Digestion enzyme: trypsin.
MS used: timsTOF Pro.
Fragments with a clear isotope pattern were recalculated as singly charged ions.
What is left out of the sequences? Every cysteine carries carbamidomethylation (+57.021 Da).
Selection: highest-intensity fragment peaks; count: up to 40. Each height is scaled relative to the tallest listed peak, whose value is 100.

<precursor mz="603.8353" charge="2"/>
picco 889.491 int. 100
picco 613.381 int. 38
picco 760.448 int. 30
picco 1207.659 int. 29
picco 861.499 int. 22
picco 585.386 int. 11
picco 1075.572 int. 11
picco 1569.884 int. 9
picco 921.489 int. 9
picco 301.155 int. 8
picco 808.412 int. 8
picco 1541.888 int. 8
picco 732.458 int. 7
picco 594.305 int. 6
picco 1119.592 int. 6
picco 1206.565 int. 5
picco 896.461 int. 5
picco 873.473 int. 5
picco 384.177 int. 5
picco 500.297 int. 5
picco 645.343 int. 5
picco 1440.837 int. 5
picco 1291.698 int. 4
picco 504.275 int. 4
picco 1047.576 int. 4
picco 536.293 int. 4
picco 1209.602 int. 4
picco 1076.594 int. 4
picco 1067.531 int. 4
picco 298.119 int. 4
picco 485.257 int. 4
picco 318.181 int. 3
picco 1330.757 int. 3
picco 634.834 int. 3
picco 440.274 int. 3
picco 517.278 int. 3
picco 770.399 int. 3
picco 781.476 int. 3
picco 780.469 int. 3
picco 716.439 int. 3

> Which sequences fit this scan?
RPVFIFEWL - 0.99

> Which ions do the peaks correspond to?
| m/z | ion |
|---|---|
| 318.181 | y2 |
| 500.297 | b4 |
| 585.386 | a5 |
| 613.381 | b5 |
| 732.458 | a6 |
| 760.448 | b6 |
| 861.499 | a7 |
| 889.491 | b7 |
| 1047.576 | a8 |
| 1075.572 | b8 |

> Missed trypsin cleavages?
No site was missed.

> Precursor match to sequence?
Referenced to the computed m/z of 603.8371, the error is -3.0 ppm.

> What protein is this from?
HEAT repeat-containing protein 5B (Heatr5b, Q8C547), residues 22 to 30.

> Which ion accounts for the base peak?
It is b7 at m/z 889.491: the first 7 residues (RPVFIFE), charge 1+.